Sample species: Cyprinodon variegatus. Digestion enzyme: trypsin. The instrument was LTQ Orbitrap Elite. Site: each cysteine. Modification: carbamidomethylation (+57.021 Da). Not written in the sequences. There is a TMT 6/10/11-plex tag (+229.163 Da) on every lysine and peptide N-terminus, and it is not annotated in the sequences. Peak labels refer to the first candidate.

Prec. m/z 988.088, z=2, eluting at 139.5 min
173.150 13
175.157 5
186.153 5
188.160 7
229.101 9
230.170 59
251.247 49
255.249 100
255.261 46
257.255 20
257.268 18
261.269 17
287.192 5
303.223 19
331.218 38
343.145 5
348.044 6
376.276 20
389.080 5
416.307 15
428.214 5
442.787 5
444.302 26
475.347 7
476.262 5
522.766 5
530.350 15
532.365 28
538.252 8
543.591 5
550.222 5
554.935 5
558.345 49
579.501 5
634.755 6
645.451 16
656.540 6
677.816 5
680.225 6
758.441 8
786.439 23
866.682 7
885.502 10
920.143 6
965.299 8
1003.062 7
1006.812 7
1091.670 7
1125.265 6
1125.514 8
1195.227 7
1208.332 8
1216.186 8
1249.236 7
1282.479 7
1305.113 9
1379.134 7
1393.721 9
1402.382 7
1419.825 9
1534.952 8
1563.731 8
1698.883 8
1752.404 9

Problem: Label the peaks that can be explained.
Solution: 376.276 -> y1, 475.347 -> y2, 532.365 -> y3, 645.451 -> y4, 331.218 -> b1, 444.302 -> b2, 558.345 -> b3, 786.439 -> b5, 885.502 -> b6, 303.223 -> a1, 416.307 -> a2, 530.350 -> a3, 758.441 -> a5, 343.145 -> int(NPM), 230.170 -> whole tag

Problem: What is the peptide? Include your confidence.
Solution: TLNPMVTGTSVLGVK
Confidence in the match: firm, 99%